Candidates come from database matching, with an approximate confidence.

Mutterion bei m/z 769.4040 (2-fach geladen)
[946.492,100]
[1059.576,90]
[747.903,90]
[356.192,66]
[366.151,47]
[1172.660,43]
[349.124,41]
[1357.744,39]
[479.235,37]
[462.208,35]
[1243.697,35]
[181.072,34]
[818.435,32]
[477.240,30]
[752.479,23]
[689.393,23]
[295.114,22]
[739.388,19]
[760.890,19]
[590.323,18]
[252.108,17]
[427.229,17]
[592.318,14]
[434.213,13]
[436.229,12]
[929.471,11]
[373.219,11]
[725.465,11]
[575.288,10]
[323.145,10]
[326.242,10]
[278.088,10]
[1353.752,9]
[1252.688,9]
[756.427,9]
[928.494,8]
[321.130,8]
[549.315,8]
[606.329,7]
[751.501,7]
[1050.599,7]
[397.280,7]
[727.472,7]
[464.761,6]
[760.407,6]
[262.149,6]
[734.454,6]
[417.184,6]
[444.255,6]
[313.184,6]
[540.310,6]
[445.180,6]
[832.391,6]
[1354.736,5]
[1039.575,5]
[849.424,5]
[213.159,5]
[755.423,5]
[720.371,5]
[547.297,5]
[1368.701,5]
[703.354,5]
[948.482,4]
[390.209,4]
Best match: (carb)-HNALIQEVISQSR (0.99)
Mods: carbamylation on the N-terminus
Molecular formula: C64H108N22O22
Explained intensity: 62%
Protein: Cullin-2 (CUL2, Q13617)
Location: 696-708
Organism: Homo sapiens
Annotated peaks: {"b1": 181.072, "internal VI": 213.159, "y2": 262.149, "b2-NH3": 278.088, "b2": 295.114, "b3-NH3": 349.124, "b3": 366.151, "y3": 390.209, "b4-NH3": 462.208, "y4": 477.240, "b4": 479.235, "b5-NH3": 575.288, "y5": 590.323, "b5": 592.318, "y6": 689.393, "b6-NH3": 703.354, "b6": 720.371, "prec-H2O 2+": 760.407, "prec-NH3 2+": 760.890, "y7": 818.435, "b7-NH3": 832.391, "b7": 849.424, "y8-NH3": 929.471, "y8": 946.492, "b8": 948.482, "y9": 1059.576, "y10": 1172.660, "y11": 1243.697, "y12": 1357.744}

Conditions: This one is from Homo sapiens. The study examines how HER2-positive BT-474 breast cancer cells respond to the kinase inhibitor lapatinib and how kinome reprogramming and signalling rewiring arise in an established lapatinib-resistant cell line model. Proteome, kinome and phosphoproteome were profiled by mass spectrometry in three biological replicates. Sample details: strain: BT-474; material: cultured breast cancer cells; extract: full proteome, hydrophilic strong anion exchange fractionation; fraction: 4. The digest was prepared with trypsin. Which fragmentation method? HCD.